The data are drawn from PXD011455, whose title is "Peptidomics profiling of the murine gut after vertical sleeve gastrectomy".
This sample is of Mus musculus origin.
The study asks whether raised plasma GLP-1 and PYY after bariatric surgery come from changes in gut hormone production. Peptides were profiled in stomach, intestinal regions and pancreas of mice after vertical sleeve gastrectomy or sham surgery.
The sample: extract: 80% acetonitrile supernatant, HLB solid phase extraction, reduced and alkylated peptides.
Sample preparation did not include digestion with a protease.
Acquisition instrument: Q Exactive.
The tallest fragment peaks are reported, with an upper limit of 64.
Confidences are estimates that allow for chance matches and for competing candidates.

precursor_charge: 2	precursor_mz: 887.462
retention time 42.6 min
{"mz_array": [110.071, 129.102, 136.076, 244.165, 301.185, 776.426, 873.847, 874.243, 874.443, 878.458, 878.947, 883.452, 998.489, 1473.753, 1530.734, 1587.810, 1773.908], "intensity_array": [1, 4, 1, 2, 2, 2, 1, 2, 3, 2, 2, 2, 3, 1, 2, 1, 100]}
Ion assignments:
y2	244.165
y3	301.185
y7	776.426
y14	1587.810
b8	883.452
b9	998.489
b13	1473.753
b14	1530.734
y1-H2O	129.102
y8-NH3	874.443
precursor-H2O^2	878.458
precursor-NH3^2	878.947
precursor	1773.908
Candidate sequences:
1. SVNPTRVEDLNTFGPK - 0.90
Mods: none
Share of listed intensity explained: 96%
Bonds covered: 5 of 15
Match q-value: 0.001
Source protein: Gastrokine-1 (Gkn1, Q9CR36)
Position in protein: 120-135
Taxon: Mus musculus
Order not fixed by the main ion series: S1-V2, N3-E8, L10-F13, P15-K16